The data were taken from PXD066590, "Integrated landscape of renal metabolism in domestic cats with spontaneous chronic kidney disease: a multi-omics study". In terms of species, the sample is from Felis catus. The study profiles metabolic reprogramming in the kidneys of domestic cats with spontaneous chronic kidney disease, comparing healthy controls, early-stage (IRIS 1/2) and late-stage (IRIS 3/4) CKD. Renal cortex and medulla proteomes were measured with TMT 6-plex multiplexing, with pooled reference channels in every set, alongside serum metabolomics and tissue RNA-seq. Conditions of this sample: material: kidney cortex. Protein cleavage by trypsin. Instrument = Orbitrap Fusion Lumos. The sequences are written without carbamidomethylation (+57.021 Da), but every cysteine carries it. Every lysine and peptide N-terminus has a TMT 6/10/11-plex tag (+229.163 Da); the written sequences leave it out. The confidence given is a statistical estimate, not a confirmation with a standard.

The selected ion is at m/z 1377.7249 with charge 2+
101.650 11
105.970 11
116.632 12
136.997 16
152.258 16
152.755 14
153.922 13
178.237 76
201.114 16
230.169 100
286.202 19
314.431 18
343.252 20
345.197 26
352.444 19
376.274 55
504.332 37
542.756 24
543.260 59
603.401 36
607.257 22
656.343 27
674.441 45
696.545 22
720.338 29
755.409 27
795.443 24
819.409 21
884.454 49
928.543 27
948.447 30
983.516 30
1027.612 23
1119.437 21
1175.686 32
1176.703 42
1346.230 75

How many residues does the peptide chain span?
20 residues in total.

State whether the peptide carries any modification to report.
Yes, list oxidation on M2.

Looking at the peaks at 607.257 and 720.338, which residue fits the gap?
It works out to 113.081, which fits leucine or isoleucine (L/I) (residue mass 113.084).

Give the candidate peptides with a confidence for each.
DM[+15.9949]DLVEVNEAFAPQYLAVQK, probability 99%

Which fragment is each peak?
mz,ion
230.169,tag ion
345.197,b1
376.274,y1
504.332,y2
543.260,b3-64
603.401,y3
607.257,b3
656.343,b4-64
674.441,y4
720.338,b4
755.409,b5-64
819.409,b5
884.454,b6-64
948.447,b6
983.516,b7-64
1175.686,y8

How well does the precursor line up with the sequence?
Computed m/z 1377.7249, giving 0.0 ppm error.

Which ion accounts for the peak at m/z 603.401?
m/z 603.401, ion y3, the last 3 residues (VQK), charge 1+.

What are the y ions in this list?
y1, y2, y3, y4 and y8.

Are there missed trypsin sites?
No missed sites.